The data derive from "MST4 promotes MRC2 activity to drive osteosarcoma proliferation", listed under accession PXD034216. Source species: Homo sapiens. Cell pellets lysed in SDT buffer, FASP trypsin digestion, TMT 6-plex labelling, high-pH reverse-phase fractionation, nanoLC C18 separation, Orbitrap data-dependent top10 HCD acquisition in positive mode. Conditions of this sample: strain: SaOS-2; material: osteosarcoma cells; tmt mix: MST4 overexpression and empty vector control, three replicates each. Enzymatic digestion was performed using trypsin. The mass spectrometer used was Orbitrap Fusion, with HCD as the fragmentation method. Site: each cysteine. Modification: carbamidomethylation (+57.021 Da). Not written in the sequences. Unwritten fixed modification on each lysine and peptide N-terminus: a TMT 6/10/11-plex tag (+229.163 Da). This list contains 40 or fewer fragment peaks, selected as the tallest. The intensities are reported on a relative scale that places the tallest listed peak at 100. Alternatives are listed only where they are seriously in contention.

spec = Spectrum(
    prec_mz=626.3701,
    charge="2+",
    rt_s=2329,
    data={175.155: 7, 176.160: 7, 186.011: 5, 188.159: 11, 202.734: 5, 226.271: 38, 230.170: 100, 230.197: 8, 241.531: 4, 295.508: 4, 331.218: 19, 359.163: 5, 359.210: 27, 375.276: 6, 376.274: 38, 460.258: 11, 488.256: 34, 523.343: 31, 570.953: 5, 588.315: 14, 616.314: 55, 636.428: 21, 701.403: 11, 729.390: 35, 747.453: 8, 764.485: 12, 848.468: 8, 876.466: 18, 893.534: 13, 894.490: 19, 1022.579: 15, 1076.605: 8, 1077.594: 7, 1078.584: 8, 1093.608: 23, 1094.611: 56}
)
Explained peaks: 376.27 [y1] | 523.34 [y2] | 636.43 [y3] | 764.49 [y5] | 893.53 [y6] | 359.21 [b1] | 488.26 [b2] | 616.31 [b4] | 729.39 [b5] | 876.47 [b6] | 747.45 [y5-17] | 331.22 [a1] | 460.26 [a2] | 588.32 [a4] | 701.40 [a5] | 848.47 [a6] | 230.17 [intact tag]
Peptide: EEGAIFK, high, 98%
Monoisotopic mass: 1250.7276 Da | Mass error: -1.6 ppm | Share of listed intensity explained: 65% | Backbone bonds with an ion: 5 of 6 | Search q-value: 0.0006 | Source protein: Putative testis-specific Y-encoded-like protein 3 (TSPY26P, Q9H489) | Position in protein: 103-109